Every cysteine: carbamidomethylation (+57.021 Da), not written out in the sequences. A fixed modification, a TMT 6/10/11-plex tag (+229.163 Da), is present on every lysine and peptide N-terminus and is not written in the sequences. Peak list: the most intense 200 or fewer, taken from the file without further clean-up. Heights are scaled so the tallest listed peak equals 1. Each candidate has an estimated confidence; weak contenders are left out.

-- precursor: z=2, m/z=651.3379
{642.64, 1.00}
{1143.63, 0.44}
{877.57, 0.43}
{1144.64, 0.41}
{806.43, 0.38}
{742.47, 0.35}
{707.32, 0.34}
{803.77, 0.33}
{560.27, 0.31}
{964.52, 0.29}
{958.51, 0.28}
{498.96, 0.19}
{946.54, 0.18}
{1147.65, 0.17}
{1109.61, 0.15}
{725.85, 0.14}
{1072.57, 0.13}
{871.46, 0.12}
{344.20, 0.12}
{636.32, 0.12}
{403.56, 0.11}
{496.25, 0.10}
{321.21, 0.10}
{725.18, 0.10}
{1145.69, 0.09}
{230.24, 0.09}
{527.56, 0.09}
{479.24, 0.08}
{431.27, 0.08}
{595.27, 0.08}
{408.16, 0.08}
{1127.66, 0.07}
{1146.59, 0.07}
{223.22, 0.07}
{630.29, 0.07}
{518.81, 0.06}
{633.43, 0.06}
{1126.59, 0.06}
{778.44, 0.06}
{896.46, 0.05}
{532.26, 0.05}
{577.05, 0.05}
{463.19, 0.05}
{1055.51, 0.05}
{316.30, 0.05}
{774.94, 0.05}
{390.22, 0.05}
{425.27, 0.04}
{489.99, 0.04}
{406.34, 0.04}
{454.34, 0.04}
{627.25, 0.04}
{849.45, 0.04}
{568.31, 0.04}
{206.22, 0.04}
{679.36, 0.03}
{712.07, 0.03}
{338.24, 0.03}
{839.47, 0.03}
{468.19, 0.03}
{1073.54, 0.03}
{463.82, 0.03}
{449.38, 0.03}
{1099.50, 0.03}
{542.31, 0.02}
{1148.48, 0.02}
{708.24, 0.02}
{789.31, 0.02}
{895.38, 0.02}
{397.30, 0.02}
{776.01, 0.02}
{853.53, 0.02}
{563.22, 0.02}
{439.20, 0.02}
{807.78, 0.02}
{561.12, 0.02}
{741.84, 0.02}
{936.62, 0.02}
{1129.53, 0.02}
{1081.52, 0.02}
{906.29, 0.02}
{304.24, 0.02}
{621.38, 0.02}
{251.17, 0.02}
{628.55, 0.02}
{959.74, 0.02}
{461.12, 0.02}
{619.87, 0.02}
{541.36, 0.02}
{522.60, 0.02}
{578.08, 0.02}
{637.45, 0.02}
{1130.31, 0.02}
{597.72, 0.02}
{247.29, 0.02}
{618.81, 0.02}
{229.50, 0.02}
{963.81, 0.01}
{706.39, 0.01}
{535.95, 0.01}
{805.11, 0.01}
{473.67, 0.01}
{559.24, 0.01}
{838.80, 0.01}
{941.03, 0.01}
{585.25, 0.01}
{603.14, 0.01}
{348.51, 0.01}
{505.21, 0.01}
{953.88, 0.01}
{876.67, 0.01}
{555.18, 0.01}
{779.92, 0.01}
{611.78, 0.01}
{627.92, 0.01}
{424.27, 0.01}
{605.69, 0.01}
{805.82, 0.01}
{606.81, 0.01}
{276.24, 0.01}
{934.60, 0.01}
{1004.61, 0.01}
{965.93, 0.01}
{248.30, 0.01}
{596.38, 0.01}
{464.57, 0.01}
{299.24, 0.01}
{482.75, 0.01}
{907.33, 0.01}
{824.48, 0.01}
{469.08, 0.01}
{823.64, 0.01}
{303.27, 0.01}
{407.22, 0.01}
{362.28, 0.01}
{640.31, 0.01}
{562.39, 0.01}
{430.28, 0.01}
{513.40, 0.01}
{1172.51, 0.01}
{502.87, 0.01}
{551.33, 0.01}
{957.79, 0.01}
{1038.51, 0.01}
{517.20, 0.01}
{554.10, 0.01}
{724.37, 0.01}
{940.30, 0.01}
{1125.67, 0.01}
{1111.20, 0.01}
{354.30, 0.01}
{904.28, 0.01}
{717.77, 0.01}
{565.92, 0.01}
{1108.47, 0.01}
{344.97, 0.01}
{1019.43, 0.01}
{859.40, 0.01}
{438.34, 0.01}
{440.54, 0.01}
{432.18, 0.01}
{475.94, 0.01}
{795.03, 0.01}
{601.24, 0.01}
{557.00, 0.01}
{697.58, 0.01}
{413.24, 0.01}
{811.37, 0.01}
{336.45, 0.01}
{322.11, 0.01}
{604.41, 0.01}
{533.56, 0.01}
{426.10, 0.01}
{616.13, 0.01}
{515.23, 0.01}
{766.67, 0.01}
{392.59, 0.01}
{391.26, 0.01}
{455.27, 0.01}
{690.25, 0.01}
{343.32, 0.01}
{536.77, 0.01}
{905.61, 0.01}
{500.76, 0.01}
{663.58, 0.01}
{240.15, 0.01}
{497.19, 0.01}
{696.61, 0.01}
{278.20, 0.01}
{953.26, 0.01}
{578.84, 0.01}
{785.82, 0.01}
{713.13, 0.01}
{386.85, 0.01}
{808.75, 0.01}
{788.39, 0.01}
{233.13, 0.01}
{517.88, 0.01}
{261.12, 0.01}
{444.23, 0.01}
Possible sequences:
1. NSEFVASYR (99%)
Mods: only the fixed ones
Calculated monoisotopic mass: 1300.6615 Da
Cleavages seen: 8 of 8
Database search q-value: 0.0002
Source protein: Uncharacterized protein (PAPYR_3225, A0ABQ8UN28)
Protein's organism: Paratrimastix pyriformis
Precursor neutral mass: 1300.661 Da
Fragment matches: 316.30 -> a1, 321.21 -> y2-NH3, 338.24 -> y2, 344.20 -> b1, 408.16 -> y3-NH3, 425.27 -> y3, 426.10 -> y3 M+1, 431.27 -> b2, 432.18 -> b2 M+1, 479.24 -> y4-NH3, 496.25 -> y4, 497.19 -> y4 M+1, 532.26 -> a3, 542.31 -> b3-H2O, 560.27 -> b3, 561.12 -> b3 M+1, 595.27 -> y5, 596.38 -> y5 M+1, 642.64 -> precursor-H2O++, 679.36 -> a4, 707.32 -> b4, 708.24 -> b4 M+1, 742.47 -> y6, 778.44 -> a5, 806.43 -> b5, 849.45 -> a6, 853.53 -> y7-H2O, 871.46 -> y7, 877.57 -> b6, 946.54 -> b7-H2O, 958.51 -> y8, 964.52 -> b7, 1109.61 -> b8-H2O, 1127.66 -> b8

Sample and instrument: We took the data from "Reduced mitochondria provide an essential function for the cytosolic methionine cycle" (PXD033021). This sample is of Paratrimastix pyriformis origin. The digesting enzyme was trypsin. Peptides were fragmented with CID and the spectra were recorded on Orbitrap Fusion. Low-resolution MS/MS; allow 0.5 m/z on fragment masses.